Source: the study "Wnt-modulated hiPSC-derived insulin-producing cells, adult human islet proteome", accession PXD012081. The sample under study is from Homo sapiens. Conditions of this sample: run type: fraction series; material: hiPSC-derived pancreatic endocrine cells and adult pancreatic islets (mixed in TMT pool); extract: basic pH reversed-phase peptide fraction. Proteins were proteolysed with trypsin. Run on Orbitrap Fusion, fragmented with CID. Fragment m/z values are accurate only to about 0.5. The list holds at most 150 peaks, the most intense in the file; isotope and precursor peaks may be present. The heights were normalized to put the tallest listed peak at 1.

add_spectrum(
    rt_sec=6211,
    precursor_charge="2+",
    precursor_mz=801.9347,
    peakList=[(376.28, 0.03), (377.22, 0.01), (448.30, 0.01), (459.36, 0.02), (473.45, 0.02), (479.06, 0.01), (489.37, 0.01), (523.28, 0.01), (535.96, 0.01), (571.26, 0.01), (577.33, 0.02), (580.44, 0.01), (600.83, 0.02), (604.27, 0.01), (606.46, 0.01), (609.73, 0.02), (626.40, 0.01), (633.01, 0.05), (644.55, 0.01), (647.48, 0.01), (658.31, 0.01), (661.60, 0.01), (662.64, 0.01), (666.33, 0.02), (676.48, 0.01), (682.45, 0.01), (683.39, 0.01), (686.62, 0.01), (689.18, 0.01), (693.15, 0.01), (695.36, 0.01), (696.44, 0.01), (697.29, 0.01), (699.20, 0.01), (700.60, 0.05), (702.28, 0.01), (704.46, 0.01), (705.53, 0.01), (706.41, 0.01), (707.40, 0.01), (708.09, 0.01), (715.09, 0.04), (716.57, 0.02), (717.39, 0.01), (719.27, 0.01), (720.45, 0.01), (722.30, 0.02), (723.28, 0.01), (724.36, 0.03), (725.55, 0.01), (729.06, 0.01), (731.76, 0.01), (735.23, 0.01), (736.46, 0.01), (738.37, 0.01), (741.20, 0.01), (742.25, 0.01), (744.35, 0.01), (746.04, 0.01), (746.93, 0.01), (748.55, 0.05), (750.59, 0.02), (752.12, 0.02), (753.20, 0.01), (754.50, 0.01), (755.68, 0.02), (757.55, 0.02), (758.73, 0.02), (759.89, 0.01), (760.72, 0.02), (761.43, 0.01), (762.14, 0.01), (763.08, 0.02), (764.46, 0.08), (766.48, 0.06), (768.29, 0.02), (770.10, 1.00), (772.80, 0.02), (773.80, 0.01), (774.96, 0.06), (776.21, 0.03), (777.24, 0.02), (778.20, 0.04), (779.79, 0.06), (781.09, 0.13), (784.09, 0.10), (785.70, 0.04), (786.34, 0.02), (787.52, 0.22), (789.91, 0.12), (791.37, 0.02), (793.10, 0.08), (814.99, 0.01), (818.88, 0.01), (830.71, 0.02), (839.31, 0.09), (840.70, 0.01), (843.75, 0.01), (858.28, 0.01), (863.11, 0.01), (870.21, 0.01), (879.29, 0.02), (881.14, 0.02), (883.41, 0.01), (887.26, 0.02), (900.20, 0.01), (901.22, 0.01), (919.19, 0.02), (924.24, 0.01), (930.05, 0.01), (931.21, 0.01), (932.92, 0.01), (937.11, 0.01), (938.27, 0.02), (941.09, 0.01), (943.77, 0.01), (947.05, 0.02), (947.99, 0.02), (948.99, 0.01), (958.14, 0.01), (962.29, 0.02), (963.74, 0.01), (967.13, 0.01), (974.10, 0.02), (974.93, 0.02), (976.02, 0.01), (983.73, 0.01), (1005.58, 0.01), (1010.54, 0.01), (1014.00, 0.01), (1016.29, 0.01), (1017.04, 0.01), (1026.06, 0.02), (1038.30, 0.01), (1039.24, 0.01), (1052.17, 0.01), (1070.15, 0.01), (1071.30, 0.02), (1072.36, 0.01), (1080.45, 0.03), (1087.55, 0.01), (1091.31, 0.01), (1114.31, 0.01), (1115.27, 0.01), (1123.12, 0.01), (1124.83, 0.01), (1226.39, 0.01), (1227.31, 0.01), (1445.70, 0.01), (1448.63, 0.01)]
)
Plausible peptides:
- [TMT6plex]-FAEFDQIM[Oxidation]K[TMT6plex]: very likely
Monoisotopic mass: 1601.8529 Da
Mass error: +1.2 ppm
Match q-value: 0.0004
Source protein: Unconventional myosin-VI (MYO6, Q9UM54)
Protein positions: 763-771
Species: Homo sapiens
Precursor neutral mass: 1601.855 Da
Order not fixed by the main ion series: F1-E3, Q6-I7
Peak assignments: b5 (839.31) | y4 (764.46) | precursor-H2O^2 (793.10) | b7 (1080.45) | y1 (376.28) | b4 (724.36) | b3 (577.33) | b4 13C (725.55)